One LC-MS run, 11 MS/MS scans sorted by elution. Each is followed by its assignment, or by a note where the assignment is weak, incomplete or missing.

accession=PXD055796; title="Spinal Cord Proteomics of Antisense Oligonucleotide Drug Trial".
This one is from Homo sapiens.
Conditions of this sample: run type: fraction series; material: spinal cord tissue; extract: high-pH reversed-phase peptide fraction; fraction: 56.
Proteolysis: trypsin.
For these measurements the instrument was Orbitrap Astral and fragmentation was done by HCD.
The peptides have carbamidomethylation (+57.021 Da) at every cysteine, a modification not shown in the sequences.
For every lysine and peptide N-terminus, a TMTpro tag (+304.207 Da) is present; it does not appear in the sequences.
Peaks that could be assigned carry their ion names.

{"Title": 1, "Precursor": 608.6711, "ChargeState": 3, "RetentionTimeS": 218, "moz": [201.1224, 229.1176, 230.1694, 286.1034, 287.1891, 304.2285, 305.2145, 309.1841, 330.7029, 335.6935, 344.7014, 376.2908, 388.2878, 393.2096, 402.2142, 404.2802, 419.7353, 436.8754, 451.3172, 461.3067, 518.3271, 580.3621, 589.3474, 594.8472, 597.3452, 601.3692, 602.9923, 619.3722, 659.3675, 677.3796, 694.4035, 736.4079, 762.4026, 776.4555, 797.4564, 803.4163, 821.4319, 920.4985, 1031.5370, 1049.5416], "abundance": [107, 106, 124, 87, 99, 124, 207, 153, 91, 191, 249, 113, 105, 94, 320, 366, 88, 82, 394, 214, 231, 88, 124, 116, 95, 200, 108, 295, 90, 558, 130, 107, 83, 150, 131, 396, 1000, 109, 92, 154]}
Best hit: none found

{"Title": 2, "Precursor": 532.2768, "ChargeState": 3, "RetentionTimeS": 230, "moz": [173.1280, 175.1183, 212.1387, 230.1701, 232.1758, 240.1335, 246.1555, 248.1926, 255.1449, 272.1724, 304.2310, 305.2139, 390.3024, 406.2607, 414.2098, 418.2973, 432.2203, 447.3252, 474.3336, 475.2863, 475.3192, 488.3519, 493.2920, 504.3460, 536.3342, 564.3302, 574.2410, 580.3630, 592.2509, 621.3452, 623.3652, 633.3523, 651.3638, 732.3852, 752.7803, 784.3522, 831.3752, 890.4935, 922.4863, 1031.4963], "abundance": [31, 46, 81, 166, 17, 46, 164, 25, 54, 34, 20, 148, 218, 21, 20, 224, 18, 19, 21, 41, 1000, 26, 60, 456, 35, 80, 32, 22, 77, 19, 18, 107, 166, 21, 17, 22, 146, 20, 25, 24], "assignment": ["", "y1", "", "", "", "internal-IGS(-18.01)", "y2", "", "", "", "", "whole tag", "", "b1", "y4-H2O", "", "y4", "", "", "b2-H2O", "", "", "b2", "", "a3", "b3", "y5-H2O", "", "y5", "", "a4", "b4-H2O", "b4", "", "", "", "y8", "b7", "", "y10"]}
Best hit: TSASIGS(-18.01)LCADAR
Confidence: high, 85%
Formula: C59[13C]7H112N18[15N]2O23S
Calculated mass: 1593.8105 Da
Error: -1.2 ppm
Intensity explained: 34%
Source protein: Myelin proteolipid protein (PLP1, P60201)

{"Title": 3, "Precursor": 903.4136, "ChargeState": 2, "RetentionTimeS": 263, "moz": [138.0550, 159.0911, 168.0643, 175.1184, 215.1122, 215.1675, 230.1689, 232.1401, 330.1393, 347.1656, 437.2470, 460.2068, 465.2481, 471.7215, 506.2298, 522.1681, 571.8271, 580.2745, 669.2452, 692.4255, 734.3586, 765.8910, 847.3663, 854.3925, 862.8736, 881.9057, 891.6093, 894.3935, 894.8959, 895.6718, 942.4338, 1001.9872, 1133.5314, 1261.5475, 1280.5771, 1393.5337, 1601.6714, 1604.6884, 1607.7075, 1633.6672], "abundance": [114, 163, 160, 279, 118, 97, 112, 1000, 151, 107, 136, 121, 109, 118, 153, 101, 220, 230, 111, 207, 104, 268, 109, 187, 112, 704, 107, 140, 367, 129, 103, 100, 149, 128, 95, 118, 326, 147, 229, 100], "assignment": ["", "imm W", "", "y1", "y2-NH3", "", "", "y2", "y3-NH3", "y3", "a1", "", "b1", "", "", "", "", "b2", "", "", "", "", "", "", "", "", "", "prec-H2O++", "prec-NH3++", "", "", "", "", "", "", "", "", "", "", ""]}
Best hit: CDN(+0.98)FTSSWRDGR
Confidence: low, 60%
Other possibilities: CDNFTSSWRDGR selected as M+1 [very low, 30%]
The 1 Da shift has two readings: isotope or deamidation.
Source protein: Plectin (PLEC, Q15149)

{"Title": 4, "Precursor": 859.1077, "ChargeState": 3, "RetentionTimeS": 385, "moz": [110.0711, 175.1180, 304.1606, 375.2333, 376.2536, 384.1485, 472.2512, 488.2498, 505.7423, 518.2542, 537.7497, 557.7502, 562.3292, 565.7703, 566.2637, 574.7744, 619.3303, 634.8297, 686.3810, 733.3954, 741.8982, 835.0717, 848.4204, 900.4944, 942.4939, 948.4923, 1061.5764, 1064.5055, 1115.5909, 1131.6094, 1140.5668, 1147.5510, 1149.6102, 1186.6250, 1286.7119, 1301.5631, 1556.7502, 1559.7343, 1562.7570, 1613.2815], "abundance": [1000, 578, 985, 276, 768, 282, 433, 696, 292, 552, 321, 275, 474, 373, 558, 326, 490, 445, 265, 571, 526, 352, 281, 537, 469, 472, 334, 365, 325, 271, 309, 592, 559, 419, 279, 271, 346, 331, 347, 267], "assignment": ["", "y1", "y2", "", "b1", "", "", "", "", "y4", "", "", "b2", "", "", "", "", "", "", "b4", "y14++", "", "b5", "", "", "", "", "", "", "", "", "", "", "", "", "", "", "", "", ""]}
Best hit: AWGNN(+0.98)QDGVVASQPARVVDER selected as M+2
Confidence: high, 85%
Formula: C103[13C]7H174N32[15N]2O37
Calculated mass: 2572.2955 Da
Intensity explained: 27%
Source protein: Synaptosomal-associated protein 25 (SNAP25, P60880)

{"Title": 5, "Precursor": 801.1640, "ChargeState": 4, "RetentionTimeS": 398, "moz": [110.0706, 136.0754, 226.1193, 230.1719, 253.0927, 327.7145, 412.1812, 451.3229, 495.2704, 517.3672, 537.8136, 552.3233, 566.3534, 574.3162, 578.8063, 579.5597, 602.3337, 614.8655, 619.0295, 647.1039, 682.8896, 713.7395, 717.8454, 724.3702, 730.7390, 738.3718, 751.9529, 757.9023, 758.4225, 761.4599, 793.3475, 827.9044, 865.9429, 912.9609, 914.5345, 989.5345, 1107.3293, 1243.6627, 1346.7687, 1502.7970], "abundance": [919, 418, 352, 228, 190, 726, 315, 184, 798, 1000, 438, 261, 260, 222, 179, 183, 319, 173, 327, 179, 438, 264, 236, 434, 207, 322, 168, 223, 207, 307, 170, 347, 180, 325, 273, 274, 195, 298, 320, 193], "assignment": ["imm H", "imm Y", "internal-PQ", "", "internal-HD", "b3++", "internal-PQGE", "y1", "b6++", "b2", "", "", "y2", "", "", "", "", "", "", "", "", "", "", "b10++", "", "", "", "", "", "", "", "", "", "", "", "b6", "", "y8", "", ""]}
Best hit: VLHYGDLEESPQGEVPHDSLQDK selected as M+1
Confidence: high, 90%
Formula: C128[13C]14H220N32[15N]4O47
Calculated mass: 3199.6283 Da
Intensity explained: 47%
Source protein: Engulfment and cell motility protein 1 (ELMO1, Q92556)

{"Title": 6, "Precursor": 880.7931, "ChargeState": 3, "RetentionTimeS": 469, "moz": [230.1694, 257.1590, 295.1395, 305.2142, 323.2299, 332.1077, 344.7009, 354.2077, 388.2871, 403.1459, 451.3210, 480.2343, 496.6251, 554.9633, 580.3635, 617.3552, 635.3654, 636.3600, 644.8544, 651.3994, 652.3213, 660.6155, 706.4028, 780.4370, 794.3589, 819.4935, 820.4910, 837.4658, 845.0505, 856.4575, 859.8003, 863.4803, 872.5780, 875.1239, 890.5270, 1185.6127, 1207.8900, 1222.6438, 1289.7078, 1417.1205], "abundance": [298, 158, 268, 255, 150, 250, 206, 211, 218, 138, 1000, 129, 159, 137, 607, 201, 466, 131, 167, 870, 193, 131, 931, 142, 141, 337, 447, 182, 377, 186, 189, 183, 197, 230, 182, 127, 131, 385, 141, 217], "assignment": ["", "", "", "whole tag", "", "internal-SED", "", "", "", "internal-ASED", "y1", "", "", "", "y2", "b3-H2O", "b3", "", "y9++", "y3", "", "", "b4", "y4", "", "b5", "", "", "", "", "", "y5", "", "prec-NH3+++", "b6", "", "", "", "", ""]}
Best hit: TQTAIASEDMPNTLT(-18.01)EAEK
Confidence: moderate, 80%

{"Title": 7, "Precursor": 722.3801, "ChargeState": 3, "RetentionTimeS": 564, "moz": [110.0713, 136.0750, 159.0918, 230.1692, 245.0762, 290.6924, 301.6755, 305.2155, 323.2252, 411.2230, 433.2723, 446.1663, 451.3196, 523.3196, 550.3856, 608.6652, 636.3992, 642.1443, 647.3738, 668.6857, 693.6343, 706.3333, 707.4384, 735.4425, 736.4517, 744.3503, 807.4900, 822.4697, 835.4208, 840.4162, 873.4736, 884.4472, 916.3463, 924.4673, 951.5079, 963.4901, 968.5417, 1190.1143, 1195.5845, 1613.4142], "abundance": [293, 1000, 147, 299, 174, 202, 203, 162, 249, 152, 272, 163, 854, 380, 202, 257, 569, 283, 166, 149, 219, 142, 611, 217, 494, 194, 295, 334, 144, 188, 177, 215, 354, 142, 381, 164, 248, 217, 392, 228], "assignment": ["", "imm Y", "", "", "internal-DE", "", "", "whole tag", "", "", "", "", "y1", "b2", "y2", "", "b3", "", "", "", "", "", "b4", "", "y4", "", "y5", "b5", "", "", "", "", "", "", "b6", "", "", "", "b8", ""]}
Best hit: FAIADEEDYAGEVK
Confidence: very high, 99%
Formula: C85[13C]14H151N17[15N]4O32
Calculated mass: 2164.1185 Da
Error: -0.0 ppm
Intensity explained: 51%
Source protein: Protein disulfide-isomerase A4 (PDIA4, P13667)
Cleavage: one end was not made by the enzyme

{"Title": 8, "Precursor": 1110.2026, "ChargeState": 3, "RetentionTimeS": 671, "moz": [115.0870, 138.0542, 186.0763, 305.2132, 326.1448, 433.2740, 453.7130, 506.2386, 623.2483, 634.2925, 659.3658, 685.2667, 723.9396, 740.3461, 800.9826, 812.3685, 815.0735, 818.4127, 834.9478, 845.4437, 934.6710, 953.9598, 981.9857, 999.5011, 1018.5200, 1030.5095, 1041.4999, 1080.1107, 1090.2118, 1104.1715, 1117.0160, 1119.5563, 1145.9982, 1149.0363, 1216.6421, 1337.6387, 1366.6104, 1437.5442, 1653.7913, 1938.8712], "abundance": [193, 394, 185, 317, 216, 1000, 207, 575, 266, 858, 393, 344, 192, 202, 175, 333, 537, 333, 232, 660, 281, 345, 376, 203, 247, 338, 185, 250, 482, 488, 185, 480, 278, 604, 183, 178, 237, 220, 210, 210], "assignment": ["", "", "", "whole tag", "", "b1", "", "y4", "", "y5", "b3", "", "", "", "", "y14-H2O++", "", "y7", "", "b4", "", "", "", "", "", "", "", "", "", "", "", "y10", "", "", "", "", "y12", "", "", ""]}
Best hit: QPEWLEEQQGRQFCSTQ(+0.98)AALQAMER selected as M+2
Confidence: moderate, 65%
Other possibilities: QPEWLEEQQ(+0.98)GRQFCSTQAALQAMER selected as M+2 [very low, 5%]; QPEWLEEQ(+0.98)QGRQFCSTQAALQAMER selected as M+2 [very low, 5%]; QPEWLEEQQGRQ(+0.98)FCSTQAALQAMER selected as M+2 [very low, 5%]
Source protein: Nuclear mitotic apparatus protein 1 (NUMA1, Q14980)

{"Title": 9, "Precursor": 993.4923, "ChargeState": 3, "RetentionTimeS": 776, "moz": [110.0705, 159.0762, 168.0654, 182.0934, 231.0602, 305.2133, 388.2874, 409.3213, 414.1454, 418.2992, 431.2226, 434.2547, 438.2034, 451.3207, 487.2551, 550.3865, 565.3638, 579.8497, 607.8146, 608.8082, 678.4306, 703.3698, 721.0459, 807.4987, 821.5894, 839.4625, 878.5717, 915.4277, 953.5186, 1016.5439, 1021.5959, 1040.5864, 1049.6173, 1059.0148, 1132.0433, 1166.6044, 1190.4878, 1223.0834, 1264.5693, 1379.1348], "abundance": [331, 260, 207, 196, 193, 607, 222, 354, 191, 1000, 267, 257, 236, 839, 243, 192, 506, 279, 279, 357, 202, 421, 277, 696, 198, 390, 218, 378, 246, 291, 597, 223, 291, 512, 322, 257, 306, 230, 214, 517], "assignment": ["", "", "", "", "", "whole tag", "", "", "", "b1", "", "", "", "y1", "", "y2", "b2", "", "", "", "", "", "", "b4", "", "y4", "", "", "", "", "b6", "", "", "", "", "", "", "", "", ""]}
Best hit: IFLEVDVDDCQDVASECEVK
Confidence: high, 90%
Formula: C115[13C]14H206N26[15N]4O45S2
Calculated mass: 2977.4546 Da
Error: +0.2 ppm
Intensity explained: 35%
Source protein: Thioredoxin (TXN, P10599)
Cleavage: one end was not made by the enzyme

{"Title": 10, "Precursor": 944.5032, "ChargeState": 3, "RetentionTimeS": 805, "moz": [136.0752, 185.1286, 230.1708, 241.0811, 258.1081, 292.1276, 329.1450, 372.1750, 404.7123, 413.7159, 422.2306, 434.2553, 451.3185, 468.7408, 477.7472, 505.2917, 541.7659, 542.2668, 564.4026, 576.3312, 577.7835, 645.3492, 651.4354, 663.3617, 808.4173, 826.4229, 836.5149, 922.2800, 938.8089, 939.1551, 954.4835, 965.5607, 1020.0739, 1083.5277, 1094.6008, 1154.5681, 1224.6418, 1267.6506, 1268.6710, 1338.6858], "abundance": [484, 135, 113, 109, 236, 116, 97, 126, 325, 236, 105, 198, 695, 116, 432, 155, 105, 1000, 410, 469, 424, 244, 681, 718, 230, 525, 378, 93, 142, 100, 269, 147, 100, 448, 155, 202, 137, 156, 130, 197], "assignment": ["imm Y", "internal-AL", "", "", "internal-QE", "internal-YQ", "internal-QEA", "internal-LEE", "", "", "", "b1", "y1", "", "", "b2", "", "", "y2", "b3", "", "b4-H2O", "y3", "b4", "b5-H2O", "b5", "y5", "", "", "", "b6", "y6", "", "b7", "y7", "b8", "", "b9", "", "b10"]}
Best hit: EAASYQEALARLEEEGQSLK selected as M+1
Confidence: high, 90%
Formula: C110[13C]14H202N28[15N]4O42
Calculated mass: 2829.5005 Da
Intensity explained: 67%
Source protein: Glial fibrillary acidic protein (GFAP, P14136)

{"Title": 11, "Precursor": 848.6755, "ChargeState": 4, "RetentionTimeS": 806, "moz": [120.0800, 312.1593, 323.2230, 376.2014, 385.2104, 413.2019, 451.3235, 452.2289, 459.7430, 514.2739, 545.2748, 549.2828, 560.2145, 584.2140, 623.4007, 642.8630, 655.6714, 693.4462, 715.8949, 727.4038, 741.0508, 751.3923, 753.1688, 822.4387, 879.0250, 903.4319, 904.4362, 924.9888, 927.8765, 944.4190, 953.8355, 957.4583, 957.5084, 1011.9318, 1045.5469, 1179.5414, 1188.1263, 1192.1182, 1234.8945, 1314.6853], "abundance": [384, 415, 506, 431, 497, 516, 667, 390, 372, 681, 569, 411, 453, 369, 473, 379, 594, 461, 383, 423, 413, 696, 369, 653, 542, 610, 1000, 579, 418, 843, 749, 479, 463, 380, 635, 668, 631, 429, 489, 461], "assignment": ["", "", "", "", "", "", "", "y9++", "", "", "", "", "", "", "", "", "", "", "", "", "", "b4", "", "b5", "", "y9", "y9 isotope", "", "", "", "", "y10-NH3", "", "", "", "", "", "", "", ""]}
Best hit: AEVM(+15.99)APDVEVSLPSVETDVQAPGSMLDGAR selected as M+1
Confidence: low, 55%